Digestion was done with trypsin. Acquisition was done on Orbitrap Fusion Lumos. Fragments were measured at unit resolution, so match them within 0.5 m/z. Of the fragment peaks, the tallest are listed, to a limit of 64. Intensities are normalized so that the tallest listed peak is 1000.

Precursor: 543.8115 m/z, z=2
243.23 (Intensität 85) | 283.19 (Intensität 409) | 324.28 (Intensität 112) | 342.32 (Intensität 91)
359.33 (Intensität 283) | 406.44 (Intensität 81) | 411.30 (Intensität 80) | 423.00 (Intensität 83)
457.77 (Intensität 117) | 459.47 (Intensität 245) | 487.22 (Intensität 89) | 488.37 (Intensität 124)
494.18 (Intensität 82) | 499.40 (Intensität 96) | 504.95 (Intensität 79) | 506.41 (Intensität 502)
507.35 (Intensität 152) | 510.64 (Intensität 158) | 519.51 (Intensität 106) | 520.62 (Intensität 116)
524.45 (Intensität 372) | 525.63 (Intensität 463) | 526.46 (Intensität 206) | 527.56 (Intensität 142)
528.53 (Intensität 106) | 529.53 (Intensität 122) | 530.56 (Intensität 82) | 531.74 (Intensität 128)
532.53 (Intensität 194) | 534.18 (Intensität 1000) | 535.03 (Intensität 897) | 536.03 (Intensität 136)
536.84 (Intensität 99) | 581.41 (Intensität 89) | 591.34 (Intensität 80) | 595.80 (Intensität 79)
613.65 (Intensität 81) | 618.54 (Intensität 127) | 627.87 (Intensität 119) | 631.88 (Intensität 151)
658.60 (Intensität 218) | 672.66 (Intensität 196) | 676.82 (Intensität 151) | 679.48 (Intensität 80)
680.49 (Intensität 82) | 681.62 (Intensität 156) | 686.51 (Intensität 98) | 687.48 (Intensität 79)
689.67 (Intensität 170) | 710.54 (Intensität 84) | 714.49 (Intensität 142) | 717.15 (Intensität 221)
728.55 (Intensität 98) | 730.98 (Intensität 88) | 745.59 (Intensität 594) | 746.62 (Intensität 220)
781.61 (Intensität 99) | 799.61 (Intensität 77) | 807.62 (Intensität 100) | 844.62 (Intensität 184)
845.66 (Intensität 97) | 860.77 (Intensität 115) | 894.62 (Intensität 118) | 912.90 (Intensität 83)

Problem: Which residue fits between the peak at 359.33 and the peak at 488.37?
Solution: Gap of 129.04 observed, consistent with residue mass 129.04 for glutamate (E).

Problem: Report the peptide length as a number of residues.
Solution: The peptide is 10 residues long.

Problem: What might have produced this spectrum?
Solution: ELVSLGEAIR (99%)

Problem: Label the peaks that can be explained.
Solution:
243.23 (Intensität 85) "b2" | 283.19 (Intensität 409) "unassigned" | 324.28 (Intensität 112) "b3-H2O" | 342.32 (Intensität 91) "b3"
359.33 (Intensität 283) "y3" | 406.44 (Intensität 81) "unassigned" | 411.30 (Intensität 80) "b4-H2O" | 423.00 (Intensität 83) "y8²⁺"
457.77 (Intensität 117) "unassigned" | 459.47 (Intensität 245) "unassigned" | 487.22 (Intensität 89) "unassigned" | 488.37 (Intensität 124) "y4"
494.18 (Intensität 82) "unassigned" | 499.40 (Intensität 96) "unassigned" | 504.95 (Intensität 79) "unassigned" | 506.41 (Intensität 502) "unassigned"
507.35 (Intensität 152) "unassigned" | 510.64 (Intensität 158) "unassigned" | 519.51 (Intensität 106) "unassigned" | 520.62 (Intensität 116) "unassigned"
524.45 (Intensität 372) "b5-H2O" | 525.63 (Intensität 463) "unassigned" | 526.46 (Intensität 206) "unassigned" | 527.56 (Intensität 142) "unassigned"
528.53 (Intensität 106) "unassigned" | 529.53 (Intensität 122) "unassigned" | 530.56 (Intensität 82) "unassigned" | 531.74 (Intensität 128) "unassigned"
532.53 (Intensität 194) "unassigned" | 534.18 (Intensität 1000) "unassigned" | 535.03 (Intensität 897) "unassigned" | 536.03 (Intensität 136) "unassigned"
536.84 (Intensität 99) "unassigned" | 581.41 (Intensität 89) "b6-H2O" | 591.34 (Intensität 80) "unassigned" | 595.80 (Intensität 79) "unassigned"
613.65 (Intensität 81) "unassigned" | 618.54 (Intensität 127) "unassigned" | 627.87 (Intensität 119) "unassigned" | 631.88 (Intensität 151) "unassigned"
658.60 (Intensität 218) "y6" | 672.66 (Intensität 196) "unassigned" | 676.82 (Intensität 151) "unassigned" | 679.48 (Intensität 80) "unassigned"
680.49 (Intensität 82) "unassigned" | 681.62 (Intensität 156) "unassigned" | 686.51 (Intensität 98) "unassigned" | 687.48 (Intensität 79) "unassigned"
689.67 (Intensität 170) "unassigned" | 710.54 (Intensität 84) "b7-H2O" | 714.49 (Intensität 142) "unassigned" | 717.15 (Intensität 221) "unassigned"
728.55 (Intensität 98) "b7" | 730.98 (Intensität 88) "unassigned" | 745.59 (Intensität 594) "y7" | 746.62 (Intensität 220) "y7 M+1"
781.61 (Intensität 99) "b8-H2O" | 799.61 (Intensität 77) "b8" | 807.62 (Intensität 100) "unassigned" | 844.62 (Intensität 184) "y8"
845.66 (Intensität 97) "y8 M+1" | 860.77 (Intensität 115) "unassigned" | 894.62 (Intensität 118) "b9-H2O" | 912.90 (Intensität 83) "unassigned"

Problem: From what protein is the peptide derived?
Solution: Large ribosomal subunit protein uL1c (SELMODRAFT_407841, D8R4Y0), residues 792 to 801 (not unique: other genes encoding it, 1).